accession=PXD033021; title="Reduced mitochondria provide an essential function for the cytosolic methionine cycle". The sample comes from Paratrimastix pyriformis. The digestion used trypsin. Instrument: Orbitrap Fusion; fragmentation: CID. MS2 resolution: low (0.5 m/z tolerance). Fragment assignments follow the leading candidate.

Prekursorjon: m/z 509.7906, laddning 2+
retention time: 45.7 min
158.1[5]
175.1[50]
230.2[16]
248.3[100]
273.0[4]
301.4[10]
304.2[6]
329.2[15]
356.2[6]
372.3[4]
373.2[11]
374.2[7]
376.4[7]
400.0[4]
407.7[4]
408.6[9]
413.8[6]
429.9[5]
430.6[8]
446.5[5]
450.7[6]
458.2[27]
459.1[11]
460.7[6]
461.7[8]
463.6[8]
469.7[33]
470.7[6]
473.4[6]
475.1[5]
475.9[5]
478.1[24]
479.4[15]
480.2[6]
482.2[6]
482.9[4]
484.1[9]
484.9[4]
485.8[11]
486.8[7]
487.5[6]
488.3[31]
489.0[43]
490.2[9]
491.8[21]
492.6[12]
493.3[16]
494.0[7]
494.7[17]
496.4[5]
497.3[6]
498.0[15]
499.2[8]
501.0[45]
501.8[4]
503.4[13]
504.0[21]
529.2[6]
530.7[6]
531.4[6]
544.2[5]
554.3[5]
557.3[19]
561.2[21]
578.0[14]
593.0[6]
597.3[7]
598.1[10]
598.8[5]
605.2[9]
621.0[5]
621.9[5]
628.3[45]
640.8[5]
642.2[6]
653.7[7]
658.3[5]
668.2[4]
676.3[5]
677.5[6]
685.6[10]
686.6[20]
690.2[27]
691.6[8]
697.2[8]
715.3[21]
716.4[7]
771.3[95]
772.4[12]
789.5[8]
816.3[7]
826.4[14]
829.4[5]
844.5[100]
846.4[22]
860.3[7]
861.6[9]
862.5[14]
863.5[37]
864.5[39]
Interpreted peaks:
844.5,b_6
175.1,y_1
628.3,b_4
501.0,precursor-H2O++
690.2,y_6
458.2,b_2
561.2,y_5
715.3,b_5
557.3,b_3
329.2,b_1
826.4,b_6-H2O
373.2,y_3-H2O
459.1,b_2 isotope
716.4,b_5 isotope
304.2,y_2
529.2,a_3
544.2,y_5-NH3
Likeliest peptide: [+229.1629]-VEVASER (probable, 95%)
Modifications: a TMT 6/10/11-plex tag on the N-terminus
Mass error: +0.9 ppm
Cleavages seen: 6 of 6
Protein match: F-box domain-containing protein (PAPYR_7012, A0ABQ8UJS4)
Location: 1832-1838
Residues whose order the peaks leave open: none